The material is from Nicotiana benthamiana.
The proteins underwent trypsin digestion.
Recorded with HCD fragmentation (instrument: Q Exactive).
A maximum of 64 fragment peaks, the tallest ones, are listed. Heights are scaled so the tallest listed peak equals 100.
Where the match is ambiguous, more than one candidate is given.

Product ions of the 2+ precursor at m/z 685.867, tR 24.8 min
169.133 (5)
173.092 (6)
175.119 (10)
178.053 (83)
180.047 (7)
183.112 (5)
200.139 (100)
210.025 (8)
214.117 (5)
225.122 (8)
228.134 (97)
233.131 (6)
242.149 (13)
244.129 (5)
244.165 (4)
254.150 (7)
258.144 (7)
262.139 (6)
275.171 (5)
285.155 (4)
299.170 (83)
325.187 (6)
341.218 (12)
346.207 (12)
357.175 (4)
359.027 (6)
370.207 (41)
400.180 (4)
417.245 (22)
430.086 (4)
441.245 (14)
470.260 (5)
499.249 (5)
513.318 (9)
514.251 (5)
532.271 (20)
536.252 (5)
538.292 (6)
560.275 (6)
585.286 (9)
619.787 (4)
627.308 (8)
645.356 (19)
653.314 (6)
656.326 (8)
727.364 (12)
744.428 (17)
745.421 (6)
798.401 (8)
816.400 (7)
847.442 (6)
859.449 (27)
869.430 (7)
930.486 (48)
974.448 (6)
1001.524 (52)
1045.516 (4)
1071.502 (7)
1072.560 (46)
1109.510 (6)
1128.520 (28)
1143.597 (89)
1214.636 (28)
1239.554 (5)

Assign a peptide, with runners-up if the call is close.
- [+57.0215]-VAAAAADVLDAAQK	good, 90%

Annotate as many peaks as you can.
y2: 275.17
y3: 346.21
y4: 417.25
y5: 532.27
y6: 645.36
y7: 744.43
y8: 859.45
y9: 930.49
y10: 1001.52
y11: 1072.56
y12: 1143.60
y13: 1214.64
b2: 228.13
b3: 299.17
b4: 370.21
b5: 441.25
b7: 627.31
y2-NH3: 258.14
a2: 200.14
AAA internal: 214.12
AAAA internal: 285.16
AADV internal: 357.18

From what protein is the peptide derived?
Skin secretory protein xP2 (LOC104231816, A0A1U7X8B6, Nicotiana sylvestris), residues 59 to 72.

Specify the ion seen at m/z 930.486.
The ion observed at m/z 930.486 is y9. It represents the last 9 residues (ADVLDAAQK), charge 1+.

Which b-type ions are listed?
b2, b3, b4, b5 and b7.